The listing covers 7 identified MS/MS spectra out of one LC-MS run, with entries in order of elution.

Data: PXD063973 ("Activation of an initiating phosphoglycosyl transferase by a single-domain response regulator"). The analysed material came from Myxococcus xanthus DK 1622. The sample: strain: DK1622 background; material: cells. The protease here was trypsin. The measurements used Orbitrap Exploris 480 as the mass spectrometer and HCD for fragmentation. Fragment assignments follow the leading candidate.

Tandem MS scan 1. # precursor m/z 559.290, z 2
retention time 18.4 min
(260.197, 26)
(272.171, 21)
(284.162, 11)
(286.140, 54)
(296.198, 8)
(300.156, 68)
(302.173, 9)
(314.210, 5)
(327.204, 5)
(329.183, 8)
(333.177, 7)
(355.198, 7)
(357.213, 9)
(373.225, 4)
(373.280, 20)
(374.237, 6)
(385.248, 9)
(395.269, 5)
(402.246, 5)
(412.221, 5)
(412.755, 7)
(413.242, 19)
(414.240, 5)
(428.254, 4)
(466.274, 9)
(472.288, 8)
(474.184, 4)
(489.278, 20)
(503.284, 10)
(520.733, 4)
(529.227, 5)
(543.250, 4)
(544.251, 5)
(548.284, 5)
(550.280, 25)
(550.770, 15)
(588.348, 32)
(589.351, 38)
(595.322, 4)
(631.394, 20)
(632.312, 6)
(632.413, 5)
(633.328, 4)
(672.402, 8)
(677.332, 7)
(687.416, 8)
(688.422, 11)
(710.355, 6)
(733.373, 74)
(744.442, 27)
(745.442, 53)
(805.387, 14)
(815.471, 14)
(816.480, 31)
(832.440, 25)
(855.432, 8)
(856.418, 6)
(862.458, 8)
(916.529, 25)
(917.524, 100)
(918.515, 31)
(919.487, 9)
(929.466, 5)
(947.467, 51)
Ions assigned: 260.20 is y2 +LK | 374.24 is y3 +N | 503.28 is y4 +E | 733.37 is y6 +TE | 832.44 is y7 +V | 947.47 is y8 +D | 286.14 is b3 +GLD | 357.21 is y3-NH3 | 929.47 is y8-H2O | 474.18 is int. TEEN
Putative peptide: GLDVTEENLK
P(correct): 99%
PTMs: none
Cleavages seen: 6 of 9
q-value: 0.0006
Taxon: Myxococcus xanthus
Probably co-isolated: TVTAGVVSAVGR, 2+, precursor 558.82. Ions: 302.17 is b3 | 402.25 is y4 | 489.28 is y5 | 588.35 is y6 | 687.42 is y7 | 815.47 is y9

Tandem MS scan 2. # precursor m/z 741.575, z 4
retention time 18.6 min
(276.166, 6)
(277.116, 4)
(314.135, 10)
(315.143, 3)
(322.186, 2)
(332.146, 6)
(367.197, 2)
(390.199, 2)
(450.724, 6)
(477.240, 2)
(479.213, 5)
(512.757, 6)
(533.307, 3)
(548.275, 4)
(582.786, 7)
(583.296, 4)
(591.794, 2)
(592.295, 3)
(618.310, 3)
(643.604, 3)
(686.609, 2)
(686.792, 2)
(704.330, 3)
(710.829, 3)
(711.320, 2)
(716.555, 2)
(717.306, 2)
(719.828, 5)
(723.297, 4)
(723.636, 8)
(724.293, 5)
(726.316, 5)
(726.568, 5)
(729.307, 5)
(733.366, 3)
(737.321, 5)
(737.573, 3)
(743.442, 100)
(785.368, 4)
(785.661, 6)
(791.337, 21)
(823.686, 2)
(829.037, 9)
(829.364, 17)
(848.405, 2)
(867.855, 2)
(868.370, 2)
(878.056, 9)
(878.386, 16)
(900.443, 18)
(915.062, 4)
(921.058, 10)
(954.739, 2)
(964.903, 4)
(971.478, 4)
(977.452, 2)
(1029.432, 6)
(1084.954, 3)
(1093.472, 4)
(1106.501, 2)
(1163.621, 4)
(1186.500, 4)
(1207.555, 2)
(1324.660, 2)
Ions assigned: 276.17 is y2 +TR | 533.31 is y4 +KE | 367.20 is y6²⁺ +AE | 848.41 is y7 +D | 977.45 is y8 +E | 1106.50 is y9 +E | 1207.56 is y10 +T | 737.32 is y12²⁺ +HE | 867.86 is y14²⁺ +TC(cam) | 964.90 is y16²⁺ +GH | 643.60 is y16³⁺ | 1029.43 is y17²⁺ +E | 686.61 is y17³⁺ | 1093.47 is y18²⁺ +Q | 729.31 is y18³⁺ | 1186.50 is y19²⁺ +W | 791.34 is y19³⁺ | 829.04 is y20³⁺ +L | 878.06 is y21³⁺ +F | 921.06 is y22³⁺ +E | 954.74 is y23³⁺ +T | 332.15 is b3 +TTE | 479.21 is b4 +F | 592.30 is b5 +L | 1084.95 is y18-NH3²⁺ | 314.14 is b3-H2O | 829.36 is y20³⁺ 13C | 878.39 is y21³⁺ 13C
Putative peptide: TTEFLWQEGHTC(cam)HETEEDAEKETR
P(correct): 99%
PTMs: carbamidomethylation on C12
Cleavages seen: 17 of 23
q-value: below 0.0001
Taxon: Myxococcus xanthus

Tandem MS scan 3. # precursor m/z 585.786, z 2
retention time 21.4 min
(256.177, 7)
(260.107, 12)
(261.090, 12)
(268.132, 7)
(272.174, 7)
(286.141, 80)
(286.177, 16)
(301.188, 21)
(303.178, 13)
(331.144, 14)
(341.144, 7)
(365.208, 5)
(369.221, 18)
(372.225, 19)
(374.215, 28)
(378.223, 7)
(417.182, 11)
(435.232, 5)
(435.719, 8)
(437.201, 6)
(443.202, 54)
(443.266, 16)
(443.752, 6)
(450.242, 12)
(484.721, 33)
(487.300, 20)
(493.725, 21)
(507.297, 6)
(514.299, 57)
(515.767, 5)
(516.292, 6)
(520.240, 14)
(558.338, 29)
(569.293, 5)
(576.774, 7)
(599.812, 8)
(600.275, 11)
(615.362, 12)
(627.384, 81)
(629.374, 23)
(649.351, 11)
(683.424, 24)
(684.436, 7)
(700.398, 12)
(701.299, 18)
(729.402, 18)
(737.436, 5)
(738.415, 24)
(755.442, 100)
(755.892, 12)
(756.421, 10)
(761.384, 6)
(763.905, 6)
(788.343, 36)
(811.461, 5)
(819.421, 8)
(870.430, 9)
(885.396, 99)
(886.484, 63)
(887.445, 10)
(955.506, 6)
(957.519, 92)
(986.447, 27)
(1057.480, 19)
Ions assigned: 437.20 is y3 +MMR | 788.34 is y6 +STY | 885.40 is y7 +P | 443.20 is y7²⁺ | 986.45 is y8 +T | 493.73 is y8²⁺ | 1057.48 is y9 +A | 286.18 is b3 +IAT | 484.72 is y8-H2O²⁺ | 520.24 is y9-H2O²⁺ | 286.14 is int. TPS
Putative peptide: IATPSTYMMR
P(correct): 99%
PTMs: none
Cleavages seen: 5 of 9
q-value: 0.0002
Taxon: Myxococcus xanthus
Probably co-isolated: VRPYVNPEKDVPDQAAALAGAR, 4+, precursor 585.06. Ions: 256.18 is b2 | 303.18 is y3 | 374.22 is y4 | 487.30 is y5 | 516.29 is b4 | 558.34 is y6 | 615.36 is b5 | 629.37 is y7 | 729.40 is b6 | 955.51 is b8

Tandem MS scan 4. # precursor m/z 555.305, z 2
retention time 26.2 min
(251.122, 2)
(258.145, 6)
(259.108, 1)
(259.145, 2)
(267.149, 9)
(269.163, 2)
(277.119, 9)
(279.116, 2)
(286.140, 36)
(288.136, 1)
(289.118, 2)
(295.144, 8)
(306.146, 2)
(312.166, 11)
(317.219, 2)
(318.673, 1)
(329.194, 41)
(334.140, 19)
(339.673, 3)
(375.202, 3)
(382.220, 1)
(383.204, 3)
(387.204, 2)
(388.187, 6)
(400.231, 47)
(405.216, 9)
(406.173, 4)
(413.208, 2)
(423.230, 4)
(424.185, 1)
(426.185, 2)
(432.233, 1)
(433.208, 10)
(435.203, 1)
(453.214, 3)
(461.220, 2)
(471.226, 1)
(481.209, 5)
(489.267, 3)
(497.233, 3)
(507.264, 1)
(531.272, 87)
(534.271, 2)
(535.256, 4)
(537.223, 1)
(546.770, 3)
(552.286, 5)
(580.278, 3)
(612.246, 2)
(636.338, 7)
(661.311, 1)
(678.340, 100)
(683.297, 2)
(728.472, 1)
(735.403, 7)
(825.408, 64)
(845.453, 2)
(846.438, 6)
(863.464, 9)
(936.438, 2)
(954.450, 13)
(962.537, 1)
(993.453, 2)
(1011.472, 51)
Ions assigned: 317.22 is y3 +GIK | 489.27 is y5 +GD | 636.34 is y6 +F | 318.67 is y6²⁺ | 735.40 is y7 +V | 863.46 is y8 +Q | 432.23 is y8²⁺ | 962.54 is y9 +V | 375.20 is b3 +FVQ | 845.45 is y8-H2O | 846.44 is y8-NH3 | 423.23 is y8-H2O²⁺
Putative peptide: FVQVFGDGIK
P(correct): 90%
PTMs: none
Cleavages seen: 6 of 9
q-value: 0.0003
Taxon: Myxococcus xanthus
Probably co-isolated: VGEFFMAPGR, 2+, precursor 555.77. Ions: 286.14 is b3 | 329.19 is y3 | 400.23 is y4 | 433.21 is b4 | 531.27 is y5 | 580.28 is b5 | 678.34 is y6 | 825.41 is y7 | 954.45 is y8 | 1011.47 is y9

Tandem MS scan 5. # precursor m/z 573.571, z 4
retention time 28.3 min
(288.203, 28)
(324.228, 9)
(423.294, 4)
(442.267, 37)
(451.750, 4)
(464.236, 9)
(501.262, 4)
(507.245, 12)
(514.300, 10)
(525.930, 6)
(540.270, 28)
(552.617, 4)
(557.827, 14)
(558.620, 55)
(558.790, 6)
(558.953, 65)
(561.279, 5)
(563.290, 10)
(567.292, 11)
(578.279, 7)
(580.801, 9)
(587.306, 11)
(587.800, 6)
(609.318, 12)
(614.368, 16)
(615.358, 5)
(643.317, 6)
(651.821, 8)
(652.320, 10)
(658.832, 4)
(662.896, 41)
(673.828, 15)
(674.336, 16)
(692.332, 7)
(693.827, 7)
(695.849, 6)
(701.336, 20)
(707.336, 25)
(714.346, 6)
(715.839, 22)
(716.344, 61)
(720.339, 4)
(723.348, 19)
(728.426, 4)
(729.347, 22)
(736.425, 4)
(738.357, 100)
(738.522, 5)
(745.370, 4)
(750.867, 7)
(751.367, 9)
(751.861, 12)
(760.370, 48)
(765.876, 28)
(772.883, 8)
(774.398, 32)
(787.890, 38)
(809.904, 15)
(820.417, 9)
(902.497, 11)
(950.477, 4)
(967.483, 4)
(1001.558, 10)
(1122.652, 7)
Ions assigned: 507.25 is y5 | 578.28 is y6 +A | 774.40 is y8 +PV | 902.50 is y9 +K | 451.75 is y9²⁺ | 1001.56 is y10 +V | 557.83 is y11²⁺ +I | 614.37 is y12²⁺ +L | 662.90 is y13²⁺ +P | 442.27 is y13³⁺ | 736.43 is y14²⁺ +F | 820.42 is b7 | 967.48 is b8 +F | 950.48 is b8-NH3 | 580.80 is b10-NH3²⁺ | 324.23 is int. PLI | 423.29 is int. PLIV
Putative peptide: LNKEFTSFPLIVKPVAEGSSK
P(correct): 90%
PTMs: none
Cleavages seen: 9 of 20
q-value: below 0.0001
Taxon: Myxococcus xanthus

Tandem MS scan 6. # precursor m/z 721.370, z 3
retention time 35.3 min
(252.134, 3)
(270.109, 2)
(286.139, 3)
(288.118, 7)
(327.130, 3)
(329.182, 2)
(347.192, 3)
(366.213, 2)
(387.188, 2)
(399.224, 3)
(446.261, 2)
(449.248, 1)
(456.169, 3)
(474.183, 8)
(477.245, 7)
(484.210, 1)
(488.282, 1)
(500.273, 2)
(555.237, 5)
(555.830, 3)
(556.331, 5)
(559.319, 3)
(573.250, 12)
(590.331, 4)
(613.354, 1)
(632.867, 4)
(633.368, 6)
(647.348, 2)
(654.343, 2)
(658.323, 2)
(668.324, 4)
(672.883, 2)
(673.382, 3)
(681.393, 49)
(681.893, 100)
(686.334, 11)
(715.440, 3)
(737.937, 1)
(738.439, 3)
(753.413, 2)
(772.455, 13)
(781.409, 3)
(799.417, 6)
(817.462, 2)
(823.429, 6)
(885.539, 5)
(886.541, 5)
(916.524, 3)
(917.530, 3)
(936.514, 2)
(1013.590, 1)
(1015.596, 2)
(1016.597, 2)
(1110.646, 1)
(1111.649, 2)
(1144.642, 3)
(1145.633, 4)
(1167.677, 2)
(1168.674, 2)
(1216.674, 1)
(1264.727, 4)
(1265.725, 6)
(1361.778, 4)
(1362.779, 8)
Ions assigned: 488.28 is y4 | 559.32 is y5 +A | 823.43 is y7 +TY | 936.51 is y8 +L | 654.34 is b7 | 753.41 is b8 +V | 286.14 is a3
Putative peptide: TPDAVAVVAEDGTLTYAELAR
P(correct): 90%
PTMs: none
Cleavages seen: 6 of 20
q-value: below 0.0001
Taxon: Myxococcus xanthus
Probably co-isolated: DATGEVIIPPGPQLGGLVVEAK, 3+, precursor 720.74. Ions: 288.12 is b3 | 347.19 is y3 | 446.26 is y4 | 474.18 is b5 | 573.25 is b6 | 686.33 is b7 | 772.46 is y8 | 799.42 is b8 | 885.54 is y9 | 1013.59 is y10 | 1110.65 is y11 | 1167.68 is y12 | 1264.73 is y13 | 1361.78 is y14

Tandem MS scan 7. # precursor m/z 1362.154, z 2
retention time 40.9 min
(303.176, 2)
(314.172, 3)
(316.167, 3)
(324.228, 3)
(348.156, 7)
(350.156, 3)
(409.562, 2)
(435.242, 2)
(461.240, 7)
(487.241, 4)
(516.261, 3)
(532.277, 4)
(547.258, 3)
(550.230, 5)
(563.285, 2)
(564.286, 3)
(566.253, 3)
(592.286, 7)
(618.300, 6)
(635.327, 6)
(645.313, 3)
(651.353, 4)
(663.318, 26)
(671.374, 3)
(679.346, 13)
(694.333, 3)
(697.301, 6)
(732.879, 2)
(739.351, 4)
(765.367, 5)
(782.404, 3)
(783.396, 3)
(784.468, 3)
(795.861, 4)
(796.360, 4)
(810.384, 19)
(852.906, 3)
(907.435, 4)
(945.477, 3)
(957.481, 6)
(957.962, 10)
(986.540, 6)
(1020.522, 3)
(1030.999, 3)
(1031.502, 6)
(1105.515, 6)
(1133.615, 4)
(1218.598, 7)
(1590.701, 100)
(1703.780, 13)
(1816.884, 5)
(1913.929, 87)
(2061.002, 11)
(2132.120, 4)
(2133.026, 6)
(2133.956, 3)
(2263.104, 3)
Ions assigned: 303.18 is y2 +QR | 945.48 is y8 | 1105.52 is y9 +C(cam) | 1218.60 is y10 +L | 1590.70 is y13 +PC(cam)D | 795.86 is y13²⁺ | 1703.78 is y14 +I | 1816.88 is y15 +I | 1913.93 is y16 +P | 957.48 is y16²⁺ | 2061.00 is y17 +F | 1031.00 is y17²⁺ | 2263.10 is y19 +MA | 348.16 is b3 +FAE | 461.24 is b4 +L | 592.29 is b5 +M | 663.32 is b6 +A | 810.38 is b7 +F | 907.44 is b8 +P | 1020.52 is b9 +I | 1133.62 is b10 +I | 645.31 is b6-H2O | 564.29 is a5 | 635.33 is a6 | 314.17 is int. AEL | 316.17 is int. LMA | 324.23 is int. PII | 350.16 is int. MAF | 796.36 is y13²⁺ 13C | 1031.50 is y17²⁺ 13C
Putative peptide: FAELMAFPIIPC(cam)DLC(cam)GTQENLQR
P(correct): 99%
PTMs: carbamidomethylation on C12 and carbamidomethylation on C15
Cleavages seen: 12 of 22
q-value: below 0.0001
Taxon: Myxococcus xanthus